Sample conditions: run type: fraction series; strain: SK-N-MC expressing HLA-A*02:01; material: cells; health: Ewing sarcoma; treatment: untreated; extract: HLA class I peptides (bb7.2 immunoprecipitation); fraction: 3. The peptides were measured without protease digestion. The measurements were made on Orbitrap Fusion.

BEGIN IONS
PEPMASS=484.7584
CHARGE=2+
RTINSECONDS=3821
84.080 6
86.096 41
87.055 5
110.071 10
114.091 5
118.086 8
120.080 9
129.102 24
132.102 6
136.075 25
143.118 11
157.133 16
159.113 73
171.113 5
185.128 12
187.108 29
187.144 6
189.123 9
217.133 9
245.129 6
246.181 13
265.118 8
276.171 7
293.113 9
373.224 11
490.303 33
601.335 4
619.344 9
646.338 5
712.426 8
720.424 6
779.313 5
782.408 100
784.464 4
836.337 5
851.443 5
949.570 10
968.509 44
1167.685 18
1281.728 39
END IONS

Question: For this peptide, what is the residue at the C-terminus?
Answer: That is valine (V).

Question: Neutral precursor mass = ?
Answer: 967.502 Da, from (m/z − 1.00728) × 2.

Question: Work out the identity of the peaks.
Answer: 84.08 imm. K-NH3 | 118.09 y1 | 120.08 imm. F | 136.08 imm. Y | 159.11 a2 | 187.11 b2 | 217.13 internal PF-CO | 245.13 internal PF | 246.18 y2 | 265.12 internal YE-CO | 276.17 internal FK | 293.11 internal YE | 373.22 internal PFK | 490.30 y4 | 601.34 y5-H2O | 619.34 y5 | 782.41 y6 | 968.51 parent

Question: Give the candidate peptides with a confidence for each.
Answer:
#1 SVYEPFKV (high, 99%)

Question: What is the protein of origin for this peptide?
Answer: Zinc finger protein 532 (ZNF532, Q9HCE3), residues 213 to 220.